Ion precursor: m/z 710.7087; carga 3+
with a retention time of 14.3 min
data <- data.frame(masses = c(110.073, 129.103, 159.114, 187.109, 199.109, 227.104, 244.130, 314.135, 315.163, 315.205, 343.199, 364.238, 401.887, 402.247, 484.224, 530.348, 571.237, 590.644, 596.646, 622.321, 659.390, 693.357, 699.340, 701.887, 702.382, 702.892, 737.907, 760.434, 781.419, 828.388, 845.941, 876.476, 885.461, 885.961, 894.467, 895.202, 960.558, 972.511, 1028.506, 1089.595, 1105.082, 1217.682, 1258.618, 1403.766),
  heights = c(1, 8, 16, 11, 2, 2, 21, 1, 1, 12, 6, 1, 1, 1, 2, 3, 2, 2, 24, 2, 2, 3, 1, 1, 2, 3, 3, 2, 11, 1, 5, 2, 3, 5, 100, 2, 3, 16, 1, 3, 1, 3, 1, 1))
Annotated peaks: 402.247 (y4), 530.348 (y5 +K), 659.390 (y6 +E), 760.434 (y7 +T), 960.558 (y9 +SL), 1089.595 (y10 +E), 1217.682 (y11 +K), 1403.766 (y13 +GE), 702.382 (y13^2+), 737.907 (y14^2+ +A), 781.419 (y15^2+ +S), 845.941 (y16^2+ +E), 894.467 (y17^2+ +P), 972.511 (y19^2+ +GV), 187.109 (b2 +SV), 244.130 (b3 +G), 343.199 (b4 +V), 885.461 (y17-H2O^2+), 885.961 (y17-NH3^2+), 159.114 (a2), 315.205 (a4), 199.109 (int PE-CO), 227.104 (int PE), 314.135 (int PES), 571.237 (int PESAGE)
Putative IDs: {"SVGVPESAGEKESLTEKGGLR": "99%"}
Formula: C89H152N26O34
Calculated monoisotopic mass: 2129.0964 Da
Mass error: +3.7 ppm
Intensity explained: 80%
Cleavages seen: 14 of 20
Protein match: Tryptophan synthase beta chain (trpB, A0A8S0VXM0)
Position in protein: 6-26
Observed mass: 2129.104 Da

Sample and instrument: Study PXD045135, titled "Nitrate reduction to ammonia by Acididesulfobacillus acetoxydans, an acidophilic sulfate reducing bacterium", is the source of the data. The sample originates from Acididesulfobacillus acetoxydans. Recorded for this sample: strain: DSM 29876; material: cells; medium: anoxic basal medium with glycerol and yeast extract; time: mid-exponential phase; treatment: sulfate as electron acceptor (20 mM sulfate). Proteolytic enzyme: trypsin. These are HCD spectra acquired on Orbitrap Exploris 480.